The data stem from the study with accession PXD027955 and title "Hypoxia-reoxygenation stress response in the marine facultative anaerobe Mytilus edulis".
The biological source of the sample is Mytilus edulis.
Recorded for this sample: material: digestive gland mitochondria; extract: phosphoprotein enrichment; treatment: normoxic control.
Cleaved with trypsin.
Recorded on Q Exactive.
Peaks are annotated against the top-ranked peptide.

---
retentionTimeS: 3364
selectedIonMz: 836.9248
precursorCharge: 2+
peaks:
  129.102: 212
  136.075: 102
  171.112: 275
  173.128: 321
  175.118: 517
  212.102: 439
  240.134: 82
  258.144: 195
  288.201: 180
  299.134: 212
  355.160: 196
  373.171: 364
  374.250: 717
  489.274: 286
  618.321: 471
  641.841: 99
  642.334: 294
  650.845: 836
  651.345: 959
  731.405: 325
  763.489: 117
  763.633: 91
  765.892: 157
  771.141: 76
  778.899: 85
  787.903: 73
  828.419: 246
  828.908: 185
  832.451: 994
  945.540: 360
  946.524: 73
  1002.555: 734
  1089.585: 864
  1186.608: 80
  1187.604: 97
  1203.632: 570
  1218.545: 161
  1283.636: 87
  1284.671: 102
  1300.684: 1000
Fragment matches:
y1 +R: 175.118
y3 +AK: 374.250
y4 +D: 489.274
y5 +E: 618.321
y6 +I: 731.405
y7 +T: 832.451
y8 +L: 945.540
y9 +G: 1002.555
y10 +S: 1089.585
y11 +N: 1203.632
y12 +P: 1300.684
y12^2: 650.845
b2 +LG: 171.112
b3 +S: 258.144
b4 +D: 373.171
y11-NH3: 1186.608
y12-H2O^2: 641.841
y12-NH3^2: 642.334
b3-H2O: 240.134
b4-H2O: 355.160
p-NH3^2: 828.419
PN internal: 212.102
PNS internal: 299.134
y12^2 13C: 651.345
y11-NH3 13C: 1187.604
Best hit: LGSDPNSGLTIEDAKR
P(correct): 99%
PTMs: none
Molecular formula: C69H117N21O27
Calculated monoisotopic mass: 1671.8428 Da
Precursor error: -4.6 ppm
Matched intensity: 85%
Cleavages seen: 13 of 15
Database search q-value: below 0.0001
Neutral mass: 1671.835 Da
Residues the ladder does not order: L1-G2, A14-K15